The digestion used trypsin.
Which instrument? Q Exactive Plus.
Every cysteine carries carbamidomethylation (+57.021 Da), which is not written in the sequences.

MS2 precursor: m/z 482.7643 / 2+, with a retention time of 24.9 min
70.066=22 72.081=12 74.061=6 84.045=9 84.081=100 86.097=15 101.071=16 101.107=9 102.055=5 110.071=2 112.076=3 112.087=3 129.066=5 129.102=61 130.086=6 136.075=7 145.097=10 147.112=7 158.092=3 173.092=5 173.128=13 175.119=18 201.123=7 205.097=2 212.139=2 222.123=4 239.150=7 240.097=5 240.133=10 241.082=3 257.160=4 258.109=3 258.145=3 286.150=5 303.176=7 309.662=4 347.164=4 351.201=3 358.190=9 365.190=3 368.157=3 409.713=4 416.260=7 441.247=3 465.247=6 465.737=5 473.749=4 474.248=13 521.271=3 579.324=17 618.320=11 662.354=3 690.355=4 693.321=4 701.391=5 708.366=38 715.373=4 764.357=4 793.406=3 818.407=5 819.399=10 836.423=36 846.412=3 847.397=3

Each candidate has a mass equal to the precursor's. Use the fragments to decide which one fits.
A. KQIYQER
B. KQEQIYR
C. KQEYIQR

(C)
Matched b and y ions: 4 for A, 5 for B and 8 for C.

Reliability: very high
Peak assignments:
mz,ion
84.045,imm E-H2O
84.081,imm K-NH3
86.097,imm L/I
101.071,imm Q
101.107,a1
102.055,imm E
112.087,imm R-NH3
136.075,imm Y
158.092,y1-NH3
175.119,y1
239.150,b2-H2O
240.133,b2-NH3
257.160,b2
286.150,y2-NH3
303.176,y2
409.713,y6-H2O²⁺
416.260,y3
474.248,parent-NH3²⁺
579.324,y4
662.354,b5
690.355,y5-H2O
708.366,y5
818.407,y6-H2O
819.399,y6-NH3
836.423,y6